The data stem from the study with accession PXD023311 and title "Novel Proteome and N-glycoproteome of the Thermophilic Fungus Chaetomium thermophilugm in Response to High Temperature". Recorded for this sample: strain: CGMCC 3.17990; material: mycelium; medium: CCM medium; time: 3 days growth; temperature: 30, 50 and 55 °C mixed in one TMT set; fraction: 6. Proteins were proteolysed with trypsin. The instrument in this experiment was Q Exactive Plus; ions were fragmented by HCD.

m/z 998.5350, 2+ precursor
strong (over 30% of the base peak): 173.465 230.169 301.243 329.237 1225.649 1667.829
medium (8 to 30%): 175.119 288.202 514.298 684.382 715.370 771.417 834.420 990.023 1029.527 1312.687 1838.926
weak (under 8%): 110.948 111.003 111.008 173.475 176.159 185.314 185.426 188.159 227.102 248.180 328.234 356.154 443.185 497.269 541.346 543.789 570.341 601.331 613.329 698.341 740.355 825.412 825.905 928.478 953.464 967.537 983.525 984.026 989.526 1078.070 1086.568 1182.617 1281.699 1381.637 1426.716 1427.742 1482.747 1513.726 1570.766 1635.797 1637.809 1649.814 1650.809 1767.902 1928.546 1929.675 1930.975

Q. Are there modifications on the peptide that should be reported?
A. Yes: a TMT 6/10/11-plex tag on the N-terminus.

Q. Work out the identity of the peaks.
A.
  175.119 y_1 +R
  288.202 y_2 +I
  514.298 y_4 +PE
  601.331 y_5 +S
  715.370 y_6 +N
  928.478 y_8 +NV
  1029.527 y_9 +T
  1225.649 y_11 +PV
  613.329 y_11++
  1312.687 y_12 +S
  1426.716 y_13 +N
  1570.766 y_15 +GS
  1667.829 y_16 +P
  834.420 y_16++
  329.237 b_1 +[TMT6plex]-V
  570.341 b_4 +PGS
  684.382 b_5 +N
  771.417 b_6 +S
  967.537 b_8 +PV
  1182.617 b_10 +TN
  1281.699 b_11 +V
  1482.747 b_13 +NS
  497.269 y_4-NH3
  698.341 y_6-NH3
  1649.814 y_16-H2O
  1650.809 y_16-NH3
  825.412 y_16-H2O++
  825.905 y_16-NH3++
  301.243 a_1
  989.526 precursor-H2O++
  990.023 precursor-NH3++
  227.102 PE internal
  356.154 PGSN internal
  443.185 PGSNS internal
  230.169 intact tag

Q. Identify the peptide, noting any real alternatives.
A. [TMT6plex]-VPGSNSPVTNVNSPEIR (99%)

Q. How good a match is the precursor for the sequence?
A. Referenced to the computed m/z of 998.5367, the error is -1.7 ppm.

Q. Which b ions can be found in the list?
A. b1, b4, b5, b6, b8, b10, b11 and b13.

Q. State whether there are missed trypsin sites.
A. No.

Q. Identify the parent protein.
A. lytic cellulose monooxygenase (C4-dehydrogenating) (CTHT_0022130, G0S408, Chaetomium thermophilum), residues 40 to 56.